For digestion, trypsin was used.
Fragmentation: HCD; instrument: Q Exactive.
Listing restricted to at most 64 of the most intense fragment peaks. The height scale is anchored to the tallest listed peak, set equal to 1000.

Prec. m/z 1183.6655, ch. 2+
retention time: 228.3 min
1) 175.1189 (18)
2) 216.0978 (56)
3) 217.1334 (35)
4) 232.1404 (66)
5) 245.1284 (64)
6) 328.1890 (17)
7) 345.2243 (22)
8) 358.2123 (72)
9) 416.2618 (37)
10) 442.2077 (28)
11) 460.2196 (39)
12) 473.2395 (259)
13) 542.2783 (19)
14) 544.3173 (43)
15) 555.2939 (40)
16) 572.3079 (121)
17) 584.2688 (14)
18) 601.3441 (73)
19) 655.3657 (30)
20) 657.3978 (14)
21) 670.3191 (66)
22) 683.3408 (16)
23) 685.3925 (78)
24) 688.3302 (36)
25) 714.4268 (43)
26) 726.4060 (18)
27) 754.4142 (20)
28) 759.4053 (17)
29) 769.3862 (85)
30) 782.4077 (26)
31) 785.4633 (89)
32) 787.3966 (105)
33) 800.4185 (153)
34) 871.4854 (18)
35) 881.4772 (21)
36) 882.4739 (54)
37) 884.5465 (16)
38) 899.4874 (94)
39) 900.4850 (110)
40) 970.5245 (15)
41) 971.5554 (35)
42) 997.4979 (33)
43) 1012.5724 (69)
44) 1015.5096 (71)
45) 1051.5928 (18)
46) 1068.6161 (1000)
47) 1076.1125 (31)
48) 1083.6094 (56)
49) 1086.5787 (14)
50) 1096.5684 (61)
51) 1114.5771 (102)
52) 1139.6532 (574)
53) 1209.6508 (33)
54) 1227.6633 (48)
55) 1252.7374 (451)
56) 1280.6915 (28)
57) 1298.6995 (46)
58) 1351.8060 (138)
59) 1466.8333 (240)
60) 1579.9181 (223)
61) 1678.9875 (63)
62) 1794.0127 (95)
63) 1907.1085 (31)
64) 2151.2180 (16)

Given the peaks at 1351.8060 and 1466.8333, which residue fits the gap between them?
A residue mass of 115.0269, that of aspartate (D), matches the observed gap of 115.0273.

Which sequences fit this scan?
#1 SQPFLDVLDVLAPSVALGQAIGR, 90%

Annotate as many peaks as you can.
175.12 y1, 216.10 b2, 217.13 internal-PF-CO, 232.14 y2, 245.13 internal-PF, 328.19 internal-LDV, 345.22 y3, 358.21 internal-PFL, 416.26 y4, 442.21 b4-H2O, 460.22 b4, 473.24 internal-PFLD, 544.32 y5, 555.29 b5-H2O, 572.31 internal-PFLDV, 601.34 y6, 670.32 b6-H2O, 685.39 internal-PFLDVL, 688.33 b6, 714.43 y7, 759.41 a7, 769.39 b7-H2O, 785.46 y8, 787.40 b7, 882.47 b8-H2O, 900.49 b8, 971.56 y10, 997.50 b9-H2O, 1015.51 b9, 1051.59 y11-NH3, 1068.62 y11, 1076.11 y21 2+, 1086.58 a10, 1096.57 b10-H2O, 1114.58 b10, 1139.65 y12, 1209.65 b11-H2O, 1227.66 b11, 1252.74 y13, 1280.69 b12-H2O, 1298.70 b12, 1351.81 y14, 1466.83 y15, 1579.92 y16, 1678.99 y17, 1794.01 y18, 1907.11 y19, 2151.22 y21

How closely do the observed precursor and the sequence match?
Computed m/z 1183.6575, giving +6.7 ppm error.

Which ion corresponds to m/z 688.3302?
Peak at m/z 688.3302, assigned b6: the first 6 residues (SQPFLD), charge 1+.

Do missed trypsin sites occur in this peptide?
No, none.